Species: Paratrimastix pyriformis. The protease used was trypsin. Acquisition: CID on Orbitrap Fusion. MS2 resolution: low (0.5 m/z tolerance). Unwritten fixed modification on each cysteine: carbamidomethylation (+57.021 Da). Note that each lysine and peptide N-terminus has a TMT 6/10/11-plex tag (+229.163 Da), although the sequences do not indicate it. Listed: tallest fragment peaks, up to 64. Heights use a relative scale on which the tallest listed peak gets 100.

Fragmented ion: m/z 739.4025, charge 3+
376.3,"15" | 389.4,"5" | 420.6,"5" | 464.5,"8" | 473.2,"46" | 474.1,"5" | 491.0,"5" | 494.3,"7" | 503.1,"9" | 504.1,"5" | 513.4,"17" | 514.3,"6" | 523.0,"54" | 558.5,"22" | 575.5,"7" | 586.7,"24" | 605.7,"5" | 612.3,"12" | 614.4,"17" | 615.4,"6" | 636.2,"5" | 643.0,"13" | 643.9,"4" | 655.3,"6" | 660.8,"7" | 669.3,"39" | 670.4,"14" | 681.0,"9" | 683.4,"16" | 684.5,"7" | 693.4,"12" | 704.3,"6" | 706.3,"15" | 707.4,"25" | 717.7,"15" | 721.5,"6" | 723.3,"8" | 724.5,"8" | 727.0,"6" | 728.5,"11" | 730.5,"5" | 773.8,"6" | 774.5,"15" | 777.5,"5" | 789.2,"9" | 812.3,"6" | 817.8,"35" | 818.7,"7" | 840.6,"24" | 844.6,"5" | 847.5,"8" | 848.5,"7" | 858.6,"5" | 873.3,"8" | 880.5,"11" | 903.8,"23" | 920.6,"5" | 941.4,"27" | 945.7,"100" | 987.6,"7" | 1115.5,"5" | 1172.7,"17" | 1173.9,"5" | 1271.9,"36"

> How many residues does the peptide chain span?
16 residues.

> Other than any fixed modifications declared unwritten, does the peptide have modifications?
No, none to report.

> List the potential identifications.
TTNFFFGAGVPAYTHK (prob. 99%)

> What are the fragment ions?
945.7  y6
523.0  y7(2+) or b7(2+)
473.2  y6(2+)
586.7  b9(2+) or y9(2+)
840.6  b5
558.5  b8(2+)
1172.7  y9 or b9
513.4  y2
614.4  y3
376.3  y1
693.4  b4
987.6  b6
514.3  y2 isotope
389.4  y4(2+)
777.5  y4
1115.5  b8

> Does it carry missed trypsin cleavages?
None.